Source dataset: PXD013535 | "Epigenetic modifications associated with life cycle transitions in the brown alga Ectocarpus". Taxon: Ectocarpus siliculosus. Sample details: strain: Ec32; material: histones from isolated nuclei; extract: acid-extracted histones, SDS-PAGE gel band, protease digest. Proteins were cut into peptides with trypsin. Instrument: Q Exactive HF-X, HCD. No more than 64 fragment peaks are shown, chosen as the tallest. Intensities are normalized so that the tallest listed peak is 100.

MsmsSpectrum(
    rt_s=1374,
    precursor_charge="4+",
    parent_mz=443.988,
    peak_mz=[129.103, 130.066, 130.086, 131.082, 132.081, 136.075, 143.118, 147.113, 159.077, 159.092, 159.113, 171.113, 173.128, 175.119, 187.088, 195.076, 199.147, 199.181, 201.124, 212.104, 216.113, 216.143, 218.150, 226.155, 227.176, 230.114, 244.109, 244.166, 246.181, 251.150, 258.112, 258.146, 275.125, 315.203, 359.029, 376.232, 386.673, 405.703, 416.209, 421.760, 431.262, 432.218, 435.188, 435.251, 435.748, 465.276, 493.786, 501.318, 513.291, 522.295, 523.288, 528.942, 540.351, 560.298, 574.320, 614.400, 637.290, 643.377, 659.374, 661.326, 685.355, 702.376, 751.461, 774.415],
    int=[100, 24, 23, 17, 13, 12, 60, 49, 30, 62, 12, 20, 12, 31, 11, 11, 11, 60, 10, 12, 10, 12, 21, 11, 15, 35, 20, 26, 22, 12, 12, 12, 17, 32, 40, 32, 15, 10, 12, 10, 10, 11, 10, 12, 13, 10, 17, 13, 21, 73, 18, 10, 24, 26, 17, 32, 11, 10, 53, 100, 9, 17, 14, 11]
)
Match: AVQTSGWGGSSSKPKPAK 99%
Mods: none | Theoretical neutral mass: 1771.9217 Da | Explained intensity: 35% | Backbone bonds with an ion: 9 of 17 | Protein match: Uncharacterized protein (Esi_0161_0022, D7FLT4) | Location: 91-108 | Stretches of unproven order: A1-V2, Q3-W7, S11-K13, P14-K15
Peak labels:
147.113 y1 +K
218.150 y2 +A
315.203 y3 +P
540.351 y5 +PK
421.760 y8^2 +SSK
465.276 y9^2 +S
493.786 y10^2 +G
522.295 y11^2 +G
171.113 b2 +AV
129.103 y1-H2O
130.086 y1-NH3
201.124 y2-NH3
513.291 y11-H2O^2
143.118 a2
159.092 imm W